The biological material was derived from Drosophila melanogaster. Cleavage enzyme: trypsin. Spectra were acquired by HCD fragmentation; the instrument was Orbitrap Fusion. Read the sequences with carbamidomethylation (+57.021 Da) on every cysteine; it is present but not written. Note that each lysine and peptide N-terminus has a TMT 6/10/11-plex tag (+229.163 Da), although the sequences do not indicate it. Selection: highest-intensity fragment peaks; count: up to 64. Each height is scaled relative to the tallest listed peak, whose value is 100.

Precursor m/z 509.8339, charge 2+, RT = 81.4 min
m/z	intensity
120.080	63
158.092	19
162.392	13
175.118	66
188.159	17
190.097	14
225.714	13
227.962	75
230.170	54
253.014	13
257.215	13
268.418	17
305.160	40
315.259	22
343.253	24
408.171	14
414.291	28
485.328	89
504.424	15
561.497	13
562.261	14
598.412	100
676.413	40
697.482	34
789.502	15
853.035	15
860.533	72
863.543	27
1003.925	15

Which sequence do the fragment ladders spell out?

The precursor appears at m/z 509.8339 with charge 2+; its neutral mass is 1017.653 Da.

Stepping through the b ions from the N-terminus, beginning from a proton (1.007):
b1 343.253: +342.246 = L/I with the terminal +229.16
b2 414.291: +71.038 = A
b3 485.328: +71.037 = A
b4 598.412: +113.084 = L/I
b5 697.482: +99.070 = V
What remains between the final b ion and the whole peptide (MH+, less water)? 303.17 = a mass that would fit F + R

Together the steps give LAALV[gap 303.17], with each open stretch written as its mass. L = Leu or Ile.

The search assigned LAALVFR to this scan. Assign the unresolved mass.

303.17 = FR (calculated 303.170)
The whole peptide comes to 1017.654 Da, against 1017.653 measured.

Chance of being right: 98%
Annotation: immonium F at 120.080, y1-17 at 158.092, y1 at 175.118, intact tag at 230.170, y2-17 at 305.160, a1 at 315.259, b1 at 343.253, b2 at 414.291, b3 at 485.328, b4 at 598.412, y6 at 676.413, b5 at 697.482